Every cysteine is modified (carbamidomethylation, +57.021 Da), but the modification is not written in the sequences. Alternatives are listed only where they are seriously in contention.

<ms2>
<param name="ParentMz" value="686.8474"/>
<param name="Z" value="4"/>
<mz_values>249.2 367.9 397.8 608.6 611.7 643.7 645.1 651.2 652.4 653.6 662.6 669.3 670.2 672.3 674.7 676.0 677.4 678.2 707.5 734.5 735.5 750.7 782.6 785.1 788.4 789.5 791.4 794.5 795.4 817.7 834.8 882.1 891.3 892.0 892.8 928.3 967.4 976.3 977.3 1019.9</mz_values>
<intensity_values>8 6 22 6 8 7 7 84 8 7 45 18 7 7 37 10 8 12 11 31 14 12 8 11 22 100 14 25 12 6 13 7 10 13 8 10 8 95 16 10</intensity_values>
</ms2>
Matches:
- LRLPQVSPADSGDYVCRVESDVGPK, probability 99%
Formula: C117H190N34O40S
Calculated monoisotopic mass: 2743.3599 Da
Precursor mass error: +0.2 ppm
Explained intensity: 47%
Backbone bonds with an ion: 9 of 24
Neutral mass: 2743.360 Da
Order taken from the database: L1-L3, P4-Q5, P8-A9, D10-G12, V15-V18, E19-K25
Explained peaks:
m/z 892.0: y16++
m/z 976.3: y18++
m/z 651.2: y18+++
m/z 1019.9: y19++
m/z 788.4: y22+++
m/z 608.6: b5+
m/z 707.5: b6+
m/z 794.5: b7+
m/z 397.8: b7++
m/z 611.7: b12++
m/z 669.3: b13++
m/z 750.7: b14++
m/z 672.3: b18+++
m/z 834.8: y15++ or b23+++
m/z 795.4: b7+ iso1

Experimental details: Species sampled: Mus musculus. Conditions of this sample: strain: 4T1; material: extracellular vesicles; treatment: vehicle (cremophor); time: 72 h; medium: EV-depleted medium with 5% FBS. Note that the instrument was LTQ Orbitrap Elite. MS2 resolution: low (0.5 m/z tolerance).